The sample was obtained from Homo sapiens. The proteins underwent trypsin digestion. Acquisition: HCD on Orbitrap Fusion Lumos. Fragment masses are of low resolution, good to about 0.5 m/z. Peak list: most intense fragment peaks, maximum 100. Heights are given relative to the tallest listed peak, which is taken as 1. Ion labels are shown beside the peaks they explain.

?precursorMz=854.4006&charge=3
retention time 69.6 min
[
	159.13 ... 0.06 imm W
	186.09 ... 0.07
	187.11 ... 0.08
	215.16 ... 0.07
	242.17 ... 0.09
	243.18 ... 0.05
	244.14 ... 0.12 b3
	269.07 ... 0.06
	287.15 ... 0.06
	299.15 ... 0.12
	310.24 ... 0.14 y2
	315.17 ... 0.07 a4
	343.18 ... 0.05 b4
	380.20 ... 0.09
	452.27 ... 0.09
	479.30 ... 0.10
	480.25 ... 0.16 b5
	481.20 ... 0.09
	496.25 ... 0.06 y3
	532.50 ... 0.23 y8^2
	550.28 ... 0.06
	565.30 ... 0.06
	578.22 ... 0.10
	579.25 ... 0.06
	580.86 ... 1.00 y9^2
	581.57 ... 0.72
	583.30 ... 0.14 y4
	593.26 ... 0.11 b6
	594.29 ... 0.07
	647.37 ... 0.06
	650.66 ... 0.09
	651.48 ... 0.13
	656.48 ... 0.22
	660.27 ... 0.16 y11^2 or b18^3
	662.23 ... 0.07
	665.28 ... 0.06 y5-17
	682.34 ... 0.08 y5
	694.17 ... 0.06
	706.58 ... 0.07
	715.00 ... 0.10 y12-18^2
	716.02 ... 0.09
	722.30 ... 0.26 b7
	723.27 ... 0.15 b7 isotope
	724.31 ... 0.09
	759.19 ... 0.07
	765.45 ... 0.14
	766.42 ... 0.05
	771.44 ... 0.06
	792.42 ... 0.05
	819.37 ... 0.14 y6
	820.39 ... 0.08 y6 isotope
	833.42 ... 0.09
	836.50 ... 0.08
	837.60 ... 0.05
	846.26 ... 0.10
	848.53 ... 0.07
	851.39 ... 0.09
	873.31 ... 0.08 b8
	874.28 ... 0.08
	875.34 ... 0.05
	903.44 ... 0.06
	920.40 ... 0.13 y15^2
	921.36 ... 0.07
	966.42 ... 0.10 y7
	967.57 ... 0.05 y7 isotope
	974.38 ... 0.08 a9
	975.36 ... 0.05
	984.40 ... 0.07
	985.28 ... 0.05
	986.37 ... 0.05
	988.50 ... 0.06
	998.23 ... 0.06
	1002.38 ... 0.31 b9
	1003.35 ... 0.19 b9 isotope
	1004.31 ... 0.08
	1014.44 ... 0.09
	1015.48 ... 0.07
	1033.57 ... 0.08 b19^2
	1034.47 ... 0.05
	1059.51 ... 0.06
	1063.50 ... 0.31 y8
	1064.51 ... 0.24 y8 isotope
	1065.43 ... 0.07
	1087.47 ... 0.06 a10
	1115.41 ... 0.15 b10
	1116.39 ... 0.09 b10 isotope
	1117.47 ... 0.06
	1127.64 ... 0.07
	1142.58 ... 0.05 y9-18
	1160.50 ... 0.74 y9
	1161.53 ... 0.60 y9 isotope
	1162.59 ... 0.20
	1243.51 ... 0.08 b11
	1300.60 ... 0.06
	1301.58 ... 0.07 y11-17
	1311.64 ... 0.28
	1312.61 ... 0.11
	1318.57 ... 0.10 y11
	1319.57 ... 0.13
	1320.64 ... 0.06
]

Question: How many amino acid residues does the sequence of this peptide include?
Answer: 22 amino acid residues.

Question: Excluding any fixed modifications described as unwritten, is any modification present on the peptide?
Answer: Yes, the peptide bears trioxidation on C8.

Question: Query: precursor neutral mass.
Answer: 2560.180 Da, from (m/z − 1.00728) × 3.

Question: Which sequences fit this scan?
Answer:
1. GADVHLEC(triox)ELQGTPPFHVSWYK (fairly confident)

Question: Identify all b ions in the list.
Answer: b3, b4, b5, b6, b7, b8, b9, b10, b11 and b19.

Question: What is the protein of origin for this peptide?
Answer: Titin (TTN, Q8WZ42), residues 8340 to 8361.

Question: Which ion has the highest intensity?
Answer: You are looking at y9^2 at m/z 580.86, which corresponds to the last 9 residues (PPFHVSWYK), charge 2+.

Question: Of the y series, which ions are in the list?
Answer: y2, y3, y4, y5, y6, y7, y8, y9, y11 and y15.